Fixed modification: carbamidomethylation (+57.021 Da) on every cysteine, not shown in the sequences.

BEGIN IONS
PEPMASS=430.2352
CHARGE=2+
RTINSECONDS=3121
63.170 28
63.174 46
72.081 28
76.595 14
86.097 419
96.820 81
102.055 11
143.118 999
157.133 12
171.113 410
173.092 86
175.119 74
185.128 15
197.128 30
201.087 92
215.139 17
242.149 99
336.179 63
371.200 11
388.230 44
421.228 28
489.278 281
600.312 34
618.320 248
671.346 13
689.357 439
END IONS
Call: GLAETNVR
Chance of being right: 0.99
Close rivals: n/a
PTMs: none
Molecular formula: C35H62N12O13
Calculated monoisotopic mass: 858.4559 Da
Precursor error: -0.1 ppm
Share of listed intensity explained: 94%
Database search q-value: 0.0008
Neutral mass: 858.456 Da
Order not fixed by the main ion series: G1-L2, N6-V7
Peak labels:
  143.118 a2
  689.357 y6
  86.097 imm(L/I)
  171.113 b2
  489.278 y4
  618.320 y5
  242.149 b3
  201.087 int(AE)
  173.092 int(AE-CO)
  175.119 y1
  336.179 y6-H2O++
  388.230 y3
  600.312 y5-H2O
  72.081 imm(V)
  421.228 precursor-H2O++
  185.128 int(LA)
  671.346 y6-H2O
  157.133 int(LA-CO)
  102.055 imm(E)

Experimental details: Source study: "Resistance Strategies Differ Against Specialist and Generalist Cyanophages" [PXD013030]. The sample: organism: Synechococcus; treatment: cyanophage infection. The protease used was trypsin. Acquisition: HCD on Q Exactive.